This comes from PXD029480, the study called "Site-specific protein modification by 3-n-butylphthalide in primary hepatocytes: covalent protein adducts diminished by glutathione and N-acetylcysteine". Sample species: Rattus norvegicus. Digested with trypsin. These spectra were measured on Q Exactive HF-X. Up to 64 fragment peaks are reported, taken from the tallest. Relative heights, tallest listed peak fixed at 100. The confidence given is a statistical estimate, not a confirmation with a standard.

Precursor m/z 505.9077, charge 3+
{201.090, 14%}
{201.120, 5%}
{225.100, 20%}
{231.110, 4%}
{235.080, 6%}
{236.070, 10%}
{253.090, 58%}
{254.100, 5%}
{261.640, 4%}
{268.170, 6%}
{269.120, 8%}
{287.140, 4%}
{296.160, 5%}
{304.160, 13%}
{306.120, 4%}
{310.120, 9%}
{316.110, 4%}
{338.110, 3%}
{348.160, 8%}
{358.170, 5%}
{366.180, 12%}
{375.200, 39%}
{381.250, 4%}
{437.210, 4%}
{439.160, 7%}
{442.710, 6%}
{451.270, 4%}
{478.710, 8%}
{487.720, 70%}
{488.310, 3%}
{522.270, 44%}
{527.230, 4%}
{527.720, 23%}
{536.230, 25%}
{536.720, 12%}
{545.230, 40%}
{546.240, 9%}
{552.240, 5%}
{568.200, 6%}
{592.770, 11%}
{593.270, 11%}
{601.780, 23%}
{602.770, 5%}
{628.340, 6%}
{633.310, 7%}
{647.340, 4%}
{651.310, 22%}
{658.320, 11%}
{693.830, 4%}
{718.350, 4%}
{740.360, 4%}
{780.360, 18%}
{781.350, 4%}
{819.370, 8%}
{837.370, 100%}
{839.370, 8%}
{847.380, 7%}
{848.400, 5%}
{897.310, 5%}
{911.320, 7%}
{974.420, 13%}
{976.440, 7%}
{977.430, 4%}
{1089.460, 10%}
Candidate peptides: {"EALIDHGEEFAER": "99%"}
Calculated mass: 1514.7001 Da | Precursor error: +0.7 ppm | Bonds covered: 11 of 12 | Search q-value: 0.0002 | Order taken from the database: E12-R13
Matched peaks:
{201.090, 14%} "b2"
{201.120, 5%} "unassigned"
{225.100, 20%} "unassigned"
{231.110, 4%} "unassigned"
{235.080, 6%} "unassigned"
{236.070, 10%} "unassigned"
{253.090, 58%} "unassigned"
{254.100, 5%} "unassigned"
{261.640, 4%} "y4²⁺"
{268.170, 6%} "unassigned"
{269.120, 8%} "unassigned"
{287.140, 4%} "y2-NH3"
{296.160, 5%} "b3-H2O"
{304.160, 13%} "y2"
{306.120, 4%} "unassigned"
{310.120, 9%} "unassigned"
{316.110, 4%} "unassigned"
{338.110, 3%} "unassigned"
{348.160, 8%} "unassigned"
{358.170, 5%} "y3-NH3"
{366.180, 12%} "internal IDH"
{375.200, 39%} "y3"
{381.250, 4%} "unassigned"
{437.210, 4%} "unassigned"
{439.160, 7%} "internal DHGE"
{442.710, 6%} "unassigned"
{451.270, 4%} "unassigned"
{478.710, 8%} "y8-H2O²⁺"
{487.720, 70%} "y8²⁺"
{488.310, 3%} "unassigned"
{522.270, 44%} "y4"
{527.230, 4%} "unassigned"
{527.720, 23%} "unassigned"
{536.230, 25%} "y9-H2O²⁺"
{536.720, 12%} "y9-NH3²⁺"
{545.230, 40%} "y9²⁺"
{546.240, 9%} "unassigned"
{552.240, 5%} "unassigned"
{568.200, 6%} "unassigned"
{592.770, 11%} "y10-H2O²⁺"
{593.270, 11%} "y10-NH3²⁺"
{601.780, 23%} "y10²⁺"
{602.770, 5%} "unassigned"
{628.340, 6%} "unassigned"
{633.310, 7%} "y5-H2O"
{647.340, 4%} "unassigned"
{651.310, 22%} "y5"
{658.320, 11%} "y11²⁺"
{693.830, 4%} "y12²⁺"
{718.350, 4%} "b7-H2O"
{740.360, 4%} "unassigned"
{780.360, 18%} "y6"
{781.350, 4%} "unassigned"
{819.370, 8%} "y7-H2O"
{837.370, 100%} "y7"
{839.370, 8%} "unassigned"
{847.380, 7%} "b8-H2O"
{848.400, 5%} "unassigned"
{897.310, 5%} "unassigned"
{911.320, 7%} "unassigned"
{974.420, 13%} "y8"
{976.440, 7%} "b9-H2O"
{977.430, 4%} "unassigned"
{1089.460, 10%} "y9"